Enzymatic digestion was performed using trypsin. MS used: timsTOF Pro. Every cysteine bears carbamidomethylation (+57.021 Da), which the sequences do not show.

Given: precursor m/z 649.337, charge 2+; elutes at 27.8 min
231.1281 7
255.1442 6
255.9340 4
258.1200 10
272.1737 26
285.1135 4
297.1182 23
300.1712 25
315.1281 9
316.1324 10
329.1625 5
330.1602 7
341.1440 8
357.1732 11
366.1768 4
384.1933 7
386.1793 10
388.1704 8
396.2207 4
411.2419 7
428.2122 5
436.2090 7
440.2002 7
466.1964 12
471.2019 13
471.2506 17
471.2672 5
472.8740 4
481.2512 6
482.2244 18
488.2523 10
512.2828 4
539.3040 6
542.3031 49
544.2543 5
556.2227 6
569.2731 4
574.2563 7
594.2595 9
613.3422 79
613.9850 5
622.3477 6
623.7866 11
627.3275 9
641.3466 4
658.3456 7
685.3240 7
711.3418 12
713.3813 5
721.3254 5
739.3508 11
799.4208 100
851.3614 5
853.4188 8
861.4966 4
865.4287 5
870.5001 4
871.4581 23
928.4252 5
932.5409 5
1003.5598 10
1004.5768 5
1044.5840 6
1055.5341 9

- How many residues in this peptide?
  12 residues in total.

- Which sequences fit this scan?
  LENAAWAAAQPR
Confidence in the match: 99%

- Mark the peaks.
  255.1442 y2-NH3 | 272.1737 y2 | 297.1182 internal ENA-H2O | 315.1281 internal ENA | 329.1625 internal AAW | 357.1732 b3 | 428.2122 b4 | 471.2506 y9^2+ | 471.2672 y4 | 482.2244 b5-NH3 | 542.3031 y5 | 613.3422 y6 | 685.3240 b6 | 799.4208 y7 | 853.4188 y8-NH3 | 1055.5341 y10

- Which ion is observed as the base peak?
  mz=799.4208; ion=y7; description=the last 7 residues (WAAAQPR), charge 1+